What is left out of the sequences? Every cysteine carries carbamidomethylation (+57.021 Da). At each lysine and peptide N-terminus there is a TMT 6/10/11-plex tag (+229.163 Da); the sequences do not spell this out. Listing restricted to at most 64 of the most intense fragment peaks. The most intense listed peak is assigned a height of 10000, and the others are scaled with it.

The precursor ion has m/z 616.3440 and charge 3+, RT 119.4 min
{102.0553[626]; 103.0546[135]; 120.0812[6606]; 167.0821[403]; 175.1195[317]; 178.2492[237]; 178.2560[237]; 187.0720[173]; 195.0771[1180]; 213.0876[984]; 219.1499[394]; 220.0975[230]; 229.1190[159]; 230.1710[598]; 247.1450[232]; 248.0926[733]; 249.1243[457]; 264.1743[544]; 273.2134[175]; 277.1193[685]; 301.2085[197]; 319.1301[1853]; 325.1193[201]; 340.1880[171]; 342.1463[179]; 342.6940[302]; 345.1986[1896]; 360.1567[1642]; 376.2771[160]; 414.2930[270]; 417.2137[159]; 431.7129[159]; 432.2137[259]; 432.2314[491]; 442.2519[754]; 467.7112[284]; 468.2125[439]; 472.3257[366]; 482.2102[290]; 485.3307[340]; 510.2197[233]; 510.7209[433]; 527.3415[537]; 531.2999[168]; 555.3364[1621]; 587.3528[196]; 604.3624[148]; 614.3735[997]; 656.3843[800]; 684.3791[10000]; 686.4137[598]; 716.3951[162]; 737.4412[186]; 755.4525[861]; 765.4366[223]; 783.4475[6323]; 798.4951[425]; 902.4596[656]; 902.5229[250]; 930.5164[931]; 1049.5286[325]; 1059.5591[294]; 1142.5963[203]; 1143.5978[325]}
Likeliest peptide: ALAEALFGEEDALIR
Confidence: very strong, 99%
Also possible: none
Modifications: only the fixed ones; Monoisotopic mass: 1846.0039 Da; Error: +3.4 ppm; Cleavages seen: 10 of 14; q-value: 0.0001; Protein: ATPase AAA-2 domain protein (Dhaf_0389, B8G1T3); Taxon: Desulfitobacterium hafniense; Neutral mass: 1846.010 Da; Residues the ladder does not order: A5-L6, G8-E9, A12-I14
Identified fragments:
* 175.1195 = y1 +R
* 472.3257 = y4 +ALI
* 587.3528 = y5 +D
* 716.3951 = y6 +E
* 902.4596 = y8 +GE
* 1049.5286 = y9 +F
* 301.2085 = b1 +A
* 414.2930 = b2 +L
* 485.3307 = b3 +A
* 614.3735 = b4 +E
* 798.4951 = b6 +AL
* 273.2134 = a1
* 102.0553 = imm(E)
* 120.0812 = imm(F)
* 230.1710 = intact tag

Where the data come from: Material from Desulfitobacterium hafniense DCB-2 was analysed. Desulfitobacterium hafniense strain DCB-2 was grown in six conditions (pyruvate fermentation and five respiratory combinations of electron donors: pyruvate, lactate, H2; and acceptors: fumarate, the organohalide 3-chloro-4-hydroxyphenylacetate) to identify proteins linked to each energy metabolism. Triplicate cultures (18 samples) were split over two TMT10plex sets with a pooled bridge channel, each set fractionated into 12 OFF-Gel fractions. Sample conditions: strain: DCB-2; material: cells; extract: OFF-Gel peptide fraction; fraction: 01. Peptides were produced with trypsin as the protease. For these measurements the instrument was Orbitrap Fusion Lumos and fragmentation was done by HCD.